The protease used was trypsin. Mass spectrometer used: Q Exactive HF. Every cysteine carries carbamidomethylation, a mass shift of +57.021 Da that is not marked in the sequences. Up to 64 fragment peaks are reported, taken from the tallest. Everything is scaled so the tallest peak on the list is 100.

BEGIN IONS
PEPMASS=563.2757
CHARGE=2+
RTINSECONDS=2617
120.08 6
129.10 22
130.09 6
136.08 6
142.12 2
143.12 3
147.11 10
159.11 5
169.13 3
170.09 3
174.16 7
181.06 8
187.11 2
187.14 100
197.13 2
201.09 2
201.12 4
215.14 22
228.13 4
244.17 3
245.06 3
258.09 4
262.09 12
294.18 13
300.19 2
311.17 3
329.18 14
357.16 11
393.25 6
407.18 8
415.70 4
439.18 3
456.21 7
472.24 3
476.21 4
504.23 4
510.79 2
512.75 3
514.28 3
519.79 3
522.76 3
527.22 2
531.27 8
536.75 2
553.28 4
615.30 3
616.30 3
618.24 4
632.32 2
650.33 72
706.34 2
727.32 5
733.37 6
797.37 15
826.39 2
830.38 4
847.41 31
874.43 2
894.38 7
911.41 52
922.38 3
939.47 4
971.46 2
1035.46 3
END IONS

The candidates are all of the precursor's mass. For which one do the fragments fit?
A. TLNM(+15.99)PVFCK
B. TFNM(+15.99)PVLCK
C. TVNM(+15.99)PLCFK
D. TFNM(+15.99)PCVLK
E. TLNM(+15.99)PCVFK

E, which is TLNM(+15.99)PCVFK. The b and y ion matches total 10 for A, 2 for B, 4 for C, 2 for D and 12 for E.

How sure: 0.99
Ion assignments: imm. F (120.08), y1-H2O (129.10), y1-NH3 (130.09), y1 (147.11), a2 (187.14), b2-H2O (197.13), b2 (215.14), LN internal (228.13), PC internal (258.09), NM(+15.99) internal (262.09), y2 (294.18), b3-H2O (311.17), b3 (329.18), PCV internal (357.16), y3 (393.25), y7 2+ (456.21), b4 (476.21), PCVF internal (504.23), y8 2+ (512.75), precursor-CH4SO 2+ (531.27), y4 (553.28), y5 (650.33), y6-CH4SO (733.37), y6 (797.37), y7-CH4SO (847.41), y7-NH3 (894.38), y7 (911.41)